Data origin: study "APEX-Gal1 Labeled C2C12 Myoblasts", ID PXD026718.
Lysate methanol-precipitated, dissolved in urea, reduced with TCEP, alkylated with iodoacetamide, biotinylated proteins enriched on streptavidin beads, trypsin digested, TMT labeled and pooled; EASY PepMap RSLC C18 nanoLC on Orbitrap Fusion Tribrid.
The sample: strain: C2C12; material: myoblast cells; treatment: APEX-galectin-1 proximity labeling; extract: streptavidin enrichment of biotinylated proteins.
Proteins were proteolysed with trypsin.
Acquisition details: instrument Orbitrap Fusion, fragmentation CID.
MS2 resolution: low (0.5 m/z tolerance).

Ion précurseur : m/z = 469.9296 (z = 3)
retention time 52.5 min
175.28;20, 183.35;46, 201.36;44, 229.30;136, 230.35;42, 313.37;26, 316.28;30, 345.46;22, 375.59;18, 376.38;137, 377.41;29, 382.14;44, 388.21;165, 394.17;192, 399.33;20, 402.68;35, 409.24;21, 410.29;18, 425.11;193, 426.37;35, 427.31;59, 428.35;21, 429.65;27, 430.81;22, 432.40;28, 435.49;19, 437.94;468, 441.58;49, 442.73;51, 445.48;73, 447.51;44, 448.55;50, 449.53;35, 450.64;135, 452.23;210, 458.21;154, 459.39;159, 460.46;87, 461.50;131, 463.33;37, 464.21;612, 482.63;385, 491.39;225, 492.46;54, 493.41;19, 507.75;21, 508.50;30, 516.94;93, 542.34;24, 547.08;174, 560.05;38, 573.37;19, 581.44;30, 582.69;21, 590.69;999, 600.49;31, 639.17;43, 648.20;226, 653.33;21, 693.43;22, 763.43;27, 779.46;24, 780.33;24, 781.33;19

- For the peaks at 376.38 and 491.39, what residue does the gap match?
  The peaks are 115.01 apart, matching aspartate (D) with residue mass 115.03.

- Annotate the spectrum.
  y1+ 376.38 | y2+ 491.39 | y3++ 425.11 | y4++ 482.63 | y5++ 547.08 | y6++ 590.69 | y6+++ 394.17 | y7++ 648.20 | b2+ 229.30 | b3+ 316.28 | b6++ 459.39 | b7++ 516.94 | b6-H2O++ 450.64 | p-H2O+++ 464.21 | y1+ isotope 377.41 | y2+ isotope 492.46

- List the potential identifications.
  LDSEDK(tmt)DK(tmt) [very high]

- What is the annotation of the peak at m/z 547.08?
  For m/z 547.08, the assignment is y5++: the last 5 residues (EDKDK), charge 2+.

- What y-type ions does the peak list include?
  y1, y2, y3, y4, y5, y6 and y7.